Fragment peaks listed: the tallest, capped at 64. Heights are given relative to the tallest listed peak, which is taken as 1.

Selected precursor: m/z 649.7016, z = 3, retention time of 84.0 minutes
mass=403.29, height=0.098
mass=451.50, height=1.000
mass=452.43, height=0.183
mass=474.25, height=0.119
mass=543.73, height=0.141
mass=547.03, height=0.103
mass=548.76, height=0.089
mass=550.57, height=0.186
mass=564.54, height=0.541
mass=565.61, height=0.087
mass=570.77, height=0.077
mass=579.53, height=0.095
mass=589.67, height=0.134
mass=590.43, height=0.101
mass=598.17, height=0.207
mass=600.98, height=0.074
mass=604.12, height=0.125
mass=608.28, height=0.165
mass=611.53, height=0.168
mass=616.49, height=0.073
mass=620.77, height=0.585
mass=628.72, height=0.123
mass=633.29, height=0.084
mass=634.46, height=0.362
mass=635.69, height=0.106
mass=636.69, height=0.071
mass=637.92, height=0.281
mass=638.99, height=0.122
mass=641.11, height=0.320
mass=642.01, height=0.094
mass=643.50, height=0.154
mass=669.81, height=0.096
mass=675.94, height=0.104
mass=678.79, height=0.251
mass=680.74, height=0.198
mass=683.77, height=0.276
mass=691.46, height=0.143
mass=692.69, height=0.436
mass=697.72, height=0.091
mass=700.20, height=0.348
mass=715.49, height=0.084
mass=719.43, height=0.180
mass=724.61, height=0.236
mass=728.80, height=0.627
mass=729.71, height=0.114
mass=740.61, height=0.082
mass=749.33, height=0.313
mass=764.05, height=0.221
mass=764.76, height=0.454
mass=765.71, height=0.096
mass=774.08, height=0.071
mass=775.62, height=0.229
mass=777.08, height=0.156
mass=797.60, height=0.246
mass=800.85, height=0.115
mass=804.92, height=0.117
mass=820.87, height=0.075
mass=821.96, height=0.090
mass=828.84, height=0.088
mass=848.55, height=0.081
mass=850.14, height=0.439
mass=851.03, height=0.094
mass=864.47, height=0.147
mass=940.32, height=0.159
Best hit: YGSIAGLAELGHDVIK[TMTpro], confident, 99%
Precursor error: +1.6 ppm; Backbone bonds with an ion: 6 of 15; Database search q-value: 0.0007; Taxon: Homo sapiens; Stretches of unproven order: Y1-S3, L7-V14
Peak labels: 451.50 = y1, 728.80 = y11++, 564.54 = y2, 692.69 = b14++, 700.20 = y10++, 749.33 = b15++, 764.05 = y12++, 452.43 = y1 isotope, 474.25 = b5-H2O, 565.61 = y2 isotope, 820.87 = y13++

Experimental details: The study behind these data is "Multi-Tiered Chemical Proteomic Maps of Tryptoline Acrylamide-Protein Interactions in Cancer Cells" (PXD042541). The sample is from Homo sapiens. The sample: strain: Ramos; material: cells. Enzymatic digestion was performed using trypsin. The experiment used CID for fragmentation. Fragment m/z values are accurate only to about 0.5.